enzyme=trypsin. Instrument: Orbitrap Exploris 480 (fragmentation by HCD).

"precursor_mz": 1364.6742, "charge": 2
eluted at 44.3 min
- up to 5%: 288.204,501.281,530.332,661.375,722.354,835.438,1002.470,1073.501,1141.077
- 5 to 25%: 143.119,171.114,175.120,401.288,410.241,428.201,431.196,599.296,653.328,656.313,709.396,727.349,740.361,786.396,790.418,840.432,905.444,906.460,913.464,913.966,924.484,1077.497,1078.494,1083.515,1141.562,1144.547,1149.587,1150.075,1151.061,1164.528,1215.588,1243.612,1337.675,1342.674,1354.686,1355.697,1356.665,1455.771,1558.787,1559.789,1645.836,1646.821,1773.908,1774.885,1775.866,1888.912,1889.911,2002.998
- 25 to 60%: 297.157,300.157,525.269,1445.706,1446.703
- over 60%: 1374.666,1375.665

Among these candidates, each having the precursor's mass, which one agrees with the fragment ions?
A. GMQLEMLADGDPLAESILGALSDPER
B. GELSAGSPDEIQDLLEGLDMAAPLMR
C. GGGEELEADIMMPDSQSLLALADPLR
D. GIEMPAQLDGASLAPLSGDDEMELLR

Select D (GIEMPAQLDGASLAPLSGDDEMELLR).

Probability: 99%
Annotated peaks:
| m/z | ion |
|---|---|
| 143.119 | a2 |
| 171.114 | b2 |
| 175.120 | y1 |
| 288.204 | y2 |
| 297.157 | int PAQ |
| 300.157 | b3 |
| 401.288 | y3 |
| 410.241 | int PAQL |
| 428.201 | int MPAQ |
| 431.196 | b4 |
| 525.269 | int PAQLD |
| 530.332 | y4 |
| 599.296 | b6 |
| 661.375 | y5 |
| 727.349 | b7 |
| 790.418 | y6 |
| 840.432 | b8 |
| 905.444 | y7 |
| 1002.470 | y8-H2O |
| 1077.497 | y9 |
| 1078.494 | y9 M+1 |
| 1083.515 | b11 |
| 1141.077 | y22-NH3++ |
| 1149.587 | y22++ |
| 1164.528 | y10 |
| 1354.686 | b14 |
| 1355.697 | b14 M+1 |
| 1356.665 | y12-H2O |
| 1374.666 | y12 |
| 1375.665 | y12 M+1 |
| 1445.706 | y13 |
| 1446.703 | y13 M+1 |
| 1558.787 | y14 |
| 1559.789 | y14 M+1 |
| 1645.836 | y15 |
| 1888.912 | y18 |
| 1889.911 | y18 M+1 |